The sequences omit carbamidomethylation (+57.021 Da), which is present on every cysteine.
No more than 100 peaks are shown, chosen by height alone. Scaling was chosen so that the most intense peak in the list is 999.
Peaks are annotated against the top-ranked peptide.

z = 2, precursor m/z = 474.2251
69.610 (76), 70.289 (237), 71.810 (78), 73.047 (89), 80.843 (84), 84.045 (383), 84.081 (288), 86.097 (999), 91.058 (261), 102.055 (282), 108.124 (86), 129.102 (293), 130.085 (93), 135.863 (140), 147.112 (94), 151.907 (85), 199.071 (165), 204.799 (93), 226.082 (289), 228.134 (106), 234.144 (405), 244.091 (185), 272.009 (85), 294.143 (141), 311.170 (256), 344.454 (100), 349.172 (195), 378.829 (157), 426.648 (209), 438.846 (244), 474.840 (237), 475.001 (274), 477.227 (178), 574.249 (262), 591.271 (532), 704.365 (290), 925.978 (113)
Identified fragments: 147.112 = y1, 234.144 = y2, 349.172 = y3, 477.227 = y4, 591.271 = y5, 704.365 = y6, 244.091 = b2, 129.102 = y1-H2O, 130.085 = y1-NH3, 574.249 = y5-NH3, 226.082 = b2-H2O, 102.055 = a1, 228.134 = int(NI), 84.045 = E-H2O immonium, 84.081 = K-NH3 immonium, 86.097 = L/I immonium
Putative IDs:
  ENINQDSK - 99%
Modifications: none
Theoretical neutral mass: 946.4356 Da
Measured neutral mass: 946.436 Da

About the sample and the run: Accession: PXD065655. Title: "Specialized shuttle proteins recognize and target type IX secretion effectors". The sample was prepared from Flavobacterium johnsoniae. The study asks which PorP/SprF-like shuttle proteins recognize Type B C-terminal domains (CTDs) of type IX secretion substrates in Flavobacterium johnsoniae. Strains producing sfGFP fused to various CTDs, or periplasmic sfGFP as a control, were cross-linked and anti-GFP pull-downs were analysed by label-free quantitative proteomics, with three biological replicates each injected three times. Sample conditions: strain: CJ1827 (streptomycin-resistant derivative of ATCC 17061); material: cell lysate; medium: Casitone Yeast Extract (CYE); extract: anti-GFP co-immunoprecipitation after DSSO cross-linking. Digestion of the proteins employed trypsin. MS used: Q Exactive Plus. Fragment peaks have been charge-reduced to 1+ wherever their charge could be determined.